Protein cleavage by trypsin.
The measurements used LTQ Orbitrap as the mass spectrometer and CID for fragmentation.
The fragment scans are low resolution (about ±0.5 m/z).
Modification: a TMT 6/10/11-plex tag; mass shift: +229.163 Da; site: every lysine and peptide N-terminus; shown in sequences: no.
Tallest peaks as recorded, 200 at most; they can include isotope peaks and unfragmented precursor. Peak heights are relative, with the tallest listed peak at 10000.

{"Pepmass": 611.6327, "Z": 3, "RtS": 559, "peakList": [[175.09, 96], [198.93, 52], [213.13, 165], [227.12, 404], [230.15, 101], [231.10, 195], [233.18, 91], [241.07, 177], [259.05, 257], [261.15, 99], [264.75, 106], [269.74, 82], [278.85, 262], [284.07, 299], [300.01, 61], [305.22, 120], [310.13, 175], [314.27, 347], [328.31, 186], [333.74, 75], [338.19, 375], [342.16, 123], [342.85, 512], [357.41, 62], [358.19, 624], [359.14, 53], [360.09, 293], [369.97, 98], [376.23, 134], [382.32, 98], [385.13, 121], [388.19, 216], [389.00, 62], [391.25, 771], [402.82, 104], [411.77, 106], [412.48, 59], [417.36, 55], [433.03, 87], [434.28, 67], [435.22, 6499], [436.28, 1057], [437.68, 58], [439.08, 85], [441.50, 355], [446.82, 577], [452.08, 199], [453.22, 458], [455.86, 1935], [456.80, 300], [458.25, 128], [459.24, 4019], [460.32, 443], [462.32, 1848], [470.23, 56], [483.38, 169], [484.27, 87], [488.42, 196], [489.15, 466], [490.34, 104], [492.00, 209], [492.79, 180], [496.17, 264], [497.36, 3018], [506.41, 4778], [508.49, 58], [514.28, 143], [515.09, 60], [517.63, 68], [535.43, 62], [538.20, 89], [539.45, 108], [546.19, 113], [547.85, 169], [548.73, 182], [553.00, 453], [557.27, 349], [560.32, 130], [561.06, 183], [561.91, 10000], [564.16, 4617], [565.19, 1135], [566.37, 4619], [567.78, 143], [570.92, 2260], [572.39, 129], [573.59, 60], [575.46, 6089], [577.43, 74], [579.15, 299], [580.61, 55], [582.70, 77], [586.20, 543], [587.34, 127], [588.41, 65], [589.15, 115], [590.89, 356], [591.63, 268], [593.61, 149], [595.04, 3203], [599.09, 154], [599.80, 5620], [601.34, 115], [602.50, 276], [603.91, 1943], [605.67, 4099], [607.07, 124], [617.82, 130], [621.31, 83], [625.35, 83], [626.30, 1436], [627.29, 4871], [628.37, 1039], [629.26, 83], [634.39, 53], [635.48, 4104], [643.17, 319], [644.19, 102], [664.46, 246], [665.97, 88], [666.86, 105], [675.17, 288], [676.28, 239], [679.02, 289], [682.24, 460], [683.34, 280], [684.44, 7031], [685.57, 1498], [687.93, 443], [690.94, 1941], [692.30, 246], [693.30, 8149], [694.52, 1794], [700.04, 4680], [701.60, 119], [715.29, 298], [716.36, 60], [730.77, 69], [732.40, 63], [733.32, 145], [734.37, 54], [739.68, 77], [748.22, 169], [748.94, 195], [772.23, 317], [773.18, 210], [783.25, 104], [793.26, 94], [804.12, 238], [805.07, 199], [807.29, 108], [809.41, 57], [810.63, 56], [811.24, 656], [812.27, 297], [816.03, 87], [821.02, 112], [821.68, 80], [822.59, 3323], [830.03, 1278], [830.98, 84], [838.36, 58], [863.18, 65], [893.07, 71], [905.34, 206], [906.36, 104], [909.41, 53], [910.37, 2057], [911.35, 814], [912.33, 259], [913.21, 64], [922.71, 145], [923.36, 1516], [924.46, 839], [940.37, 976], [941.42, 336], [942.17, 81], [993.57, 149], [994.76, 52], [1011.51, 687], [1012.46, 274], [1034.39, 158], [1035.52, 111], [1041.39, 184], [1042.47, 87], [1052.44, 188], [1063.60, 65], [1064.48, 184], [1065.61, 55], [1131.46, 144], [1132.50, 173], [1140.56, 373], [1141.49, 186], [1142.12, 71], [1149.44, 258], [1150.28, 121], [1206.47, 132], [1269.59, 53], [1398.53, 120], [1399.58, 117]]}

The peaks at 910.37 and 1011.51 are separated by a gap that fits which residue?
The residue matching the gap of 101.14 is threonine (T), residue mass 101.05.

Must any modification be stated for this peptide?
No reportable modification.

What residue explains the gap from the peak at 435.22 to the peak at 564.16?
The residue matching the gap of 128.94 is glutamate (E), residue mass 129.04.

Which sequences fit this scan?
QTPAGPETEEEPYR (secure)

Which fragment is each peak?
b9-H2O²⁺	561.91
y5	693.30
b5	684.44
y3	435.22
y9²⁺	575.46
b4	627.29
b8²⁺	506.41
b11²⁺	700.04
y9-H2O²⁺	566.37
y4	564.16
b10²⁺	635.48
p-H2O³⁺	605.67
b2	459.24
b8-H2O²⁺	497.36
b9²⁺	570.92
b7	910.37
y10²⁺	603.91
b11-H2O²⁺	690.94
b7²⁺	455.86
y7²⁺	462.32
y7	923.36
b5 13C	685.57
b10-H2O²⁺	626.30
b13²⁺	830.03
y4 13C	565.19
y3 13C	436.28
b4 13C	628.37
y7 13C	924.46
b7 13C	911.35
b8	1011.51
b1	358.19
b7-H2O²⁺	446.82
y12²⁺	687.93
b2 13C	460.32
y2	338.19
b9	1140.56
b8 13C	1012.46
y9	1149.44
y7-H2O	905.34
b9 13C	1141.49
y9 13C	1150.28
y7-H2O 13C	906.36
b1 13C	359.14

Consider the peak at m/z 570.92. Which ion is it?
Peak at m/z 570.92, assigned b9²⁺: the first 9 residues (QTPAGPETE), charge 2+.